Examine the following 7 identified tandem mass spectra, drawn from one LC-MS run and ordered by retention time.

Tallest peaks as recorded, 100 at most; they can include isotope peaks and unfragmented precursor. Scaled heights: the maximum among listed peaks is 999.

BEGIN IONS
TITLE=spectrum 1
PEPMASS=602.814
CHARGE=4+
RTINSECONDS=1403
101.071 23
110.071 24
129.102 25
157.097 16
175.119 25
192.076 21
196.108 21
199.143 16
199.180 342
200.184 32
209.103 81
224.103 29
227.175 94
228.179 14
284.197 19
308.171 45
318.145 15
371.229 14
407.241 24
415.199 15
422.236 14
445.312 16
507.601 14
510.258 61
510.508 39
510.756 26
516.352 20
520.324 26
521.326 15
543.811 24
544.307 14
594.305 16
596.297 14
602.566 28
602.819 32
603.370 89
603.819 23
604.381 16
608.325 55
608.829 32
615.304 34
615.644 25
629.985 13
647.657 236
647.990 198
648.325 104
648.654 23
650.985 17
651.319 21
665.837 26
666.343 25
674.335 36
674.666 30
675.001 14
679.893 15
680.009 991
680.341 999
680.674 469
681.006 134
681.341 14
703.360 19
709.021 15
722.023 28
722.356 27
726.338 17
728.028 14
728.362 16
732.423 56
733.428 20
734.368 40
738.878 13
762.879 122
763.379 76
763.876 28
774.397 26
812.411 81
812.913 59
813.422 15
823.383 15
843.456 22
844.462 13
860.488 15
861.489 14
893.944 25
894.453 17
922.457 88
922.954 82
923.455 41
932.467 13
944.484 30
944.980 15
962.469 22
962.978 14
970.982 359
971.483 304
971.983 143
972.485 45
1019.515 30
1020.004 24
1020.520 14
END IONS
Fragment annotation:
y1+	175.12
y11++	608.33
y12++	665.84
y13++	734.37
y14++	762.88
y15++	812.41
y16++	893.94
y16+++	596.30
y17++	922.46
y17+++	615.30
y18++	970.98
y18+++	647.66
y19++	1019.52
y19+++	680.01
y20+++	709.02
y21+++	728.03
b2+	227.18
b3+	284.20
b4+	371.23
y18-NH3++	962.47
a2+	199.18
internal VG-CO	129.10
internal VG	157.10
internal PGY	318.15
internal PPGY	415.20
imm(Q)	101.07
imm(H)	110.07
a2+ isotope	200.18
b2+ isotope	228.18
y11++ isotope	608.83
y17+++ isotope	615.64
y18+++ isotope	647.99
y18+++ 2nd isotope	648.33
y12++ isotope	666.34
y19+++ isotope	680.34
y19+++ 2nd isotope	680.67
y19+++ 3rd isotope	681.01
y21+++ isotope	728.36
y14++ isotope	763.38
y14++ 2nd isotope	763.88
y15++ isotope	812.91
y15++ 2nd isotope	813.42
y17++ isotope	922.95
y17++ 2nd isotope	923.46
y18-NH3++ isotope	962.98
y18++ isotope	971.48
y18++ 2nd isotope	971.98
y18++ 3rd isotope	972.49
Plausible peptides: {"LIGSPPGYVGHDEGGQLTEAVRR": 0.99}
Calculated monoisotopic mass: 2407.2244 Da; Precursor neutral mass: 2407.227 Da
Likely interfering peptide: AHVVLPFHKEMDAAQESALGKK (4+, m/z 602.32): b2+ 209.10, b3+ 308.17, b4+ 407.24, y4+ 445.31, y5+ 516.35, b5+ 520.32, y7+ 732.42, y8+ 860.49

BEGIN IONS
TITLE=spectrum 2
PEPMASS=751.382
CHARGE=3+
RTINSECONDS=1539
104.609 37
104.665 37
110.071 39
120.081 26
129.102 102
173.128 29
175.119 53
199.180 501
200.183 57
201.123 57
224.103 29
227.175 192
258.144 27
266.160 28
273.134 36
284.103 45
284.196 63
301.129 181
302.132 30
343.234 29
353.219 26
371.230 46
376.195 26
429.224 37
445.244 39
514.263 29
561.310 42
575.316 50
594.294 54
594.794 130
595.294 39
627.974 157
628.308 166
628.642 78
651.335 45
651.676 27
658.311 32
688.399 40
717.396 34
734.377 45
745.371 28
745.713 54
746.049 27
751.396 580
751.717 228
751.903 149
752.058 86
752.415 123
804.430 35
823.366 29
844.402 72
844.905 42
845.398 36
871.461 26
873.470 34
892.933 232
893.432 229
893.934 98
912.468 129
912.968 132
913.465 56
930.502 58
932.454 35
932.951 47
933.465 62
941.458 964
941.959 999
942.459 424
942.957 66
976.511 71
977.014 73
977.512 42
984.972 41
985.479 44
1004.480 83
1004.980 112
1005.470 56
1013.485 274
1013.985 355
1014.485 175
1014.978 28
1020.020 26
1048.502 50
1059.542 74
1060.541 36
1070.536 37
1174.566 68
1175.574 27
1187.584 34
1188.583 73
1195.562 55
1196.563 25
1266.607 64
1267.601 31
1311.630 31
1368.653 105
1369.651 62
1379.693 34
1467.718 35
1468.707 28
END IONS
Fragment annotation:
y1+	175.12
y5+	575.32
y6+	688.40
y8+	873.47
y9+	930.50
y10+	1059.54
y11+	1174.57
y12+	1311.63
y13+	1368.65
y14+	1467.72
y16++	844.40
y17++	892.93
y18++	941.46
y19++	984.97
y20++	1013.49
b2+	227.18
b3+	284.20
b4+	371.23
y18-H2O++	932.45
y18-NH3++	932.95
y20-H2O++	1004.48
y20-NH3++	1004.98
b4-H2O+	353.22
a2+	199.18
a4+	343.23
prec-H2O+++	745.37
prec-NH3+++	745.71
internal IGS	258.14
internal TEA	302.13
internal PPGYV	514.26
imm(H)	110.07
a2+ isotope	200.18
prec-NH3+++ isotope	746.05
y16++ isotope	844.91
y17++ isotope	893.43
y17++ 2nd isotope	893.93
y18++ isotope	941.96
y18++ 2nd isotope	942.46
y18++ 3rd isotope	942.96
y19++ isotope	985.48
y20++ isotope	1013.99
y20++ 2nd isotope	1014.49
y20++ 3rd isotope	1014.98
y10+ isotope	1060.54
y11+ isotope	1175.57
y13+ isotope	1369.65
Plausible peptides: {"LIGSPPGYVGHDEGGQLTEAVR": 0.99}
Calculated monoisotopic mass: 2251.1233 Da; Precursor neutral mass: 2251.124 Da

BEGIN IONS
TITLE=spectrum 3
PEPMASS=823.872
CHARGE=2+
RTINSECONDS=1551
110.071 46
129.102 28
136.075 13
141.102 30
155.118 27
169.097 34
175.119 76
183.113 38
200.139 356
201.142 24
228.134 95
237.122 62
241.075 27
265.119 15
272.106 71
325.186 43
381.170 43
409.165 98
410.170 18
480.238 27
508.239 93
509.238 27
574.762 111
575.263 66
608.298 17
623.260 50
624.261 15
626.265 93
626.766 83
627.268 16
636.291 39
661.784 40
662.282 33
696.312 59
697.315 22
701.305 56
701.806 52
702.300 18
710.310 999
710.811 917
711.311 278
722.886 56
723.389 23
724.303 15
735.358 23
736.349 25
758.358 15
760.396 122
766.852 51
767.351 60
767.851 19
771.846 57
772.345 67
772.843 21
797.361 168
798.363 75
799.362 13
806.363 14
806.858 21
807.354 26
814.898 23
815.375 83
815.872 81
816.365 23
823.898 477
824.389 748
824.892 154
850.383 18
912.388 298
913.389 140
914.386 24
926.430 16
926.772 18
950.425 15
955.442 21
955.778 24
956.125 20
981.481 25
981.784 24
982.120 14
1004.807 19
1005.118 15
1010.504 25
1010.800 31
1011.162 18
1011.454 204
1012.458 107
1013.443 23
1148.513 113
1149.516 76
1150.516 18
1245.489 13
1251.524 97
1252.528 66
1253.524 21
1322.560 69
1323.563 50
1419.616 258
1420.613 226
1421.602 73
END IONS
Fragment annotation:
y1+	175.12
y6+	696.31
y7+	797.36
y8+	912.39
y9+	1011.45
y10+	1148.51
y10++	574.76
y11+	1251.52
y11++	626.27
y12+	1322.56
y12++	661.78
y13+	1419.62
y13++	710.31
y14++	766.85
b2+	228.13
b3+	325.19
b6+	636.29
b7+	735.36
b8+	850.38
y13-H2O++	701.31
a2+	200.14
a6+	608.30
internal PA-CO	141.10
internal PA	169.10
internal CH	241.08
internal PAC	272.11
internal PACH	409.17
internal PACHVD	623.26
imm(H)	110.07
a2+ isotope	201.14
internal PACH isotope	410.17
y10++ isotope	575.26
internal PACHVD isotope	624.26
y11++ isotope	626.77
y11++ 2nd isotope	627.27
y12++ isotope	662.28
y6+ isotope	697.32
y13-H2O++ isotope	701.81
y13++ isotope	710.81
y13++ 2nd isotope	711.31
y14++ isotope	767.35
y14++ 2nd isotope	767.85
y7+ isotope	798.36
y7+ 2nd isotope	799.36
y8+ isotope	913.39
y8+ 2nd isotope	914.39
y9+ isotope	1012.46
y10+ isotope	1149.52
y10+ 2nd isotope	1150.52
y11+ isotope	1252.53
y11+ 2nd isotope	1253.52
y12+ isotope	1323.56
y13+ isotope	1420.61
Plausible peptides: {"NLPACHVDTGMGFER": 0.99}
Calculated monoisotopic mass: 1645.7341 Da; Precursor neutral mass: 1645.729 Da

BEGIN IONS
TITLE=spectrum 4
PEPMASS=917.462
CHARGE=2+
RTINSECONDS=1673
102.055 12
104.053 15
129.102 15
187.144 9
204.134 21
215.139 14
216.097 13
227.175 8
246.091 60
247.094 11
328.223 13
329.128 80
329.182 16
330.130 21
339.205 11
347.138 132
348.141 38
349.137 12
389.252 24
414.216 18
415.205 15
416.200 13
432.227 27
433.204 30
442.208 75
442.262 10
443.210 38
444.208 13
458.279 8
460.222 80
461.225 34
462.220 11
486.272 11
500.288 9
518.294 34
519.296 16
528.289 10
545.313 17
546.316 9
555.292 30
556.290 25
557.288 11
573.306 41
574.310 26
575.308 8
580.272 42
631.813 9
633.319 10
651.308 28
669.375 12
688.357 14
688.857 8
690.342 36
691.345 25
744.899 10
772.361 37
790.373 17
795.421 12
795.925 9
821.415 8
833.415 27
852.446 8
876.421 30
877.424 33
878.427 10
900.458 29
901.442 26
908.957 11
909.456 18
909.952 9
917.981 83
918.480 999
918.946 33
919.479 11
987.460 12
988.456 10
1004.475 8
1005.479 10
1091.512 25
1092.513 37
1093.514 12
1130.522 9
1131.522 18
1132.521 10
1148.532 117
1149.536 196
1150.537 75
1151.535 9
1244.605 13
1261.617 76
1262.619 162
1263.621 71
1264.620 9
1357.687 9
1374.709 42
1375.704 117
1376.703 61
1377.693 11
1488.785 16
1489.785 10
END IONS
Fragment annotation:
y2+	204.13
y4+	389.25
y5+	518.29
y6+	633.32
y7+	690.34
y8+	876.42
y9+	1004.48
y10+	1091.51
y11+	1148.53
y12+	1261.62
y13+	1374.71
b2+	246.09
b3+	347.14
b4+	460.22
b5+	573.31
y1-H2O+	129.10
y5-H2O+	500.29
y9-NH3+	987.46
y11-H2O+	1130.52
b3-H2O+	329.13
b4-H2O+	442.21
b5-H2O+	555.29
a4+	432.23
a5+	545.31
internal TI-CO	187.14
internal TI	215.14
internal NT	216.10
internal II	227.18
internal TII	328.22
internal NTI	329.18
imm(E)	102.06
imm(M)	104.05
b2+ isotope	247.09
b3-H2O+ isotope	330.13
b3+ isotope	348.14
b4-H2O+ isotope	443.21
b4+ isotope	461.23
y5+ isotope	519.30
a5+ isotope	546.32
b5+ isotope	574.31
b5+ 2nd isotope	575.31
y7+ isotope	691.35
y8+ isotope	877.42
y8+ 2nd isotope	878.43
y9-NH3+ isotope	988.46
y9+ isotope	1005.48
Plausible peptides: {"MNTIIIGSQWGDEGKGK": 0.99}
Calculated monoisotopic mass: 1832.9091 Da; Precursor neutral mass: 1832.909 Da

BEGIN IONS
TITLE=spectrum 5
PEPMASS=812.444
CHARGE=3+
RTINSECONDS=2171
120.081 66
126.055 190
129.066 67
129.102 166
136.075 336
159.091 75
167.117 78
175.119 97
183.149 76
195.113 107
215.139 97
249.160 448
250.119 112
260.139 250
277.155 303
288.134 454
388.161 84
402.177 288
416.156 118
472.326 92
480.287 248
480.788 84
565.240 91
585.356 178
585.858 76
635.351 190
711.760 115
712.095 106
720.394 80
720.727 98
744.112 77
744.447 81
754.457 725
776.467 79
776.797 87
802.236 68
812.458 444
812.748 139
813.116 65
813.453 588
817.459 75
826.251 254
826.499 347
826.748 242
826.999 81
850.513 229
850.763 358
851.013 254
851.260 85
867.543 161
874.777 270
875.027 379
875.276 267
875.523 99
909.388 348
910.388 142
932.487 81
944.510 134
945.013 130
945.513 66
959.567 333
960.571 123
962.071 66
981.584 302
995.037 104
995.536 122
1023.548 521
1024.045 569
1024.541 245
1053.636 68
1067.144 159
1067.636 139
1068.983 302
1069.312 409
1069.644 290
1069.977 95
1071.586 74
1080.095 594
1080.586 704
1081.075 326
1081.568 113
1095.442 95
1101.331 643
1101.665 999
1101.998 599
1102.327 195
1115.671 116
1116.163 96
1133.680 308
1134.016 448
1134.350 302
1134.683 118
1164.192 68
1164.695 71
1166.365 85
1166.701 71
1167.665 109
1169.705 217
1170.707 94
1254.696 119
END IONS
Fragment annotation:
y1+	175.12
y4+	472.33
y7+	817.46
y8+	932.49
y17++	944.51
y18++	995.04
y19++	1023.55
y20++	1080.10
y20+++	720.39
b2+	277.16
y20-NH3++	1071.59
a2+	249.16
imm(Y)	136.08
y20+++ isotope	720.73
y17++ isotope	945.01
y17++ 2nd isotope	945.51
y18++ isotope	995.54
y19++ isotope	1024.05
y19++ 2nd isotope	1024.54
Plausible peptides: {"YLLGTSIARPCISKDMVDLAIR": 0.99}
Calculated monoisotopic mass: 2434.3076 Da; Precursor neutral mass: 2434.310 Da
Likely interfering peptide: TWNYPPPPVIIRPQPPPPRPVPPSPIPLPVKPSLYR (5+, m/z 812.87): b2+ 288.13, b3+ 402.18, b4+ 565.24, y5+ 635.35, y8+ 959.57, y10+ 1169.71

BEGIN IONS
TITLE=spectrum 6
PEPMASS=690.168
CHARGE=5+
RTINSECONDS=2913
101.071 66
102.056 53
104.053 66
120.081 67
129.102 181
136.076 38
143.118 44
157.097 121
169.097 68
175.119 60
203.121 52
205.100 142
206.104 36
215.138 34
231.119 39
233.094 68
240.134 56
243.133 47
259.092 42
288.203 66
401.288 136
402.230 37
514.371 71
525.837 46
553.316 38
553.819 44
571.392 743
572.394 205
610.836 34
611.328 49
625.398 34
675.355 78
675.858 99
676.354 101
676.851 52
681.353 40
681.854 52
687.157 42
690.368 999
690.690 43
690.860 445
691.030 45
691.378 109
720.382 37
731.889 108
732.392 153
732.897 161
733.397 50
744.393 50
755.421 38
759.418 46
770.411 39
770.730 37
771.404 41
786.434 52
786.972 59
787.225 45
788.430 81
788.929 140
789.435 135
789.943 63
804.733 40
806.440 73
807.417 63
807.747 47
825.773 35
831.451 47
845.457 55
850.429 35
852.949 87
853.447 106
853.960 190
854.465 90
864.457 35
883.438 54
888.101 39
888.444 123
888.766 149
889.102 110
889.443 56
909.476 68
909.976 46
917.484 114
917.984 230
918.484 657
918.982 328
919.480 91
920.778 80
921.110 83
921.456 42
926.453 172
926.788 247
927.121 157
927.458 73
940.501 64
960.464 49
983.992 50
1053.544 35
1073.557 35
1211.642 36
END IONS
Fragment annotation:
y1+	175.12
y2+	288.20
y3+	401.29
y4+	514.37
y5+	571.39
b7+	744.39
b9+	960.46
b10+	1073.56
b18++	1053.54
b21+++	807.42
b24+++	888.44
b25+++	926.45
imm(Q)	101.07
imm(E)	102.06
imm(M)	104.05
imm(F)	120.08
y5+ isotope	572.39
b21+++ isotope	807.75
b25+++ isotope	926.79
b25+++ 2nd isotope	927.12
b25+++ 3rd isotope	927.46
Plausible peptides: {"DTQKTAVTDIEMFRKLLDEGQAGDNVGLLLR": 0.90}
Calculated monoisotopic mass: 3445.7875 Da; Precursor neutral mass: 3445.804 Da

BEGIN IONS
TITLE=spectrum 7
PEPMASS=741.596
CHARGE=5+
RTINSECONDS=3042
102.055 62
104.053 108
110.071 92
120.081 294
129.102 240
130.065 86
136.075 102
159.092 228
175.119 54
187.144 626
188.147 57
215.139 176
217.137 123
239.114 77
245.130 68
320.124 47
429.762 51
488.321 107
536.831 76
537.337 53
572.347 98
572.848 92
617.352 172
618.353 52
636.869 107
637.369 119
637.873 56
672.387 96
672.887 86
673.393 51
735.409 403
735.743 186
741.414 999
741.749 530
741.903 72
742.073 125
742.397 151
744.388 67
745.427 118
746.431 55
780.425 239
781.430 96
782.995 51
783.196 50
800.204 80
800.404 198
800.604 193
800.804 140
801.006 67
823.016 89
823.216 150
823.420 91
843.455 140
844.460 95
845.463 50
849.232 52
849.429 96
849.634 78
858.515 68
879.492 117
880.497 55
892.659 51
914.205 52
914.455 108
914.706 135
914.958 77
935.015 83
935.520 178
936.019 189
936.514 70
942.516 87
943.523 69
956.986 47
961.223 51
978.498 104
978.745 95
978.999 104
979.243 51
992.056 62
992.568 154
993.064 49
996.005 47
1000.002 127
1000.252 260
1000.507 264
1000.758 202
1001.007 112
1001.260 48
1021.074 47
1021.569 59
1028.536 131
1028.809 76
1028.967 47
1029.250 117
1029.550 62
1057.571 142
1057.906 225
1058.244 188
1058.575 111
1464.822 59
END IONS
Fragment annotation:
y5+	488.32
y6+	617.35
y7+	780.43
y8+	879.49
y9+	992.57
y13+	1464.82
y18++	1021.07
y29+++	1057.57
b2+	215.14
b19++	1000.00
y1-H2O+	129.10
b16-H2O++	823.42
a2+	187.14
internal DGF	320.12
imm(E)	102.06
imm(F)	120.08
imm(Y)	136.08
a2+ isotope	188.15
y6+ isotope	618.35
y7+ isotope	781.43
y8+ isotope	880.50
b19++ isotope	1000.51
b19++ 2nd isotope	1001.01
y18++ isotope	1021.57
y29+++ isotope	1057.91
y29+++ 2nd isotope	1058.24
y29+++ 3rd isotope	1058.58
Plausible peptides: {"TLDGFSGSSVNIDKEISFTLKPFEVLVYEGGKVK": 0.90}
Calculated monoisotopic mass: 3702.9396 Da; Precursor neutral mass: 3702.944 Da

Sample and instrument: Species sampled: Akkermansia muciniphila ATCC BAA-835. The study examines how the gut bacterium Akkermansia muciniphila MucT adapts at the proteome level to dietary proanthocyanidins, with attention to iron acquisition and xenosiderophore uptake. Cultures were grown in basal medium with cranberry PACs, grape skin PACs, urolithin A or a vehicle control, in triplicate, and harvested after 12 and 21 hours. Proteins were digested with trypsin. Data were collected with HCD fragmentation on Orbitrap Exploris 480.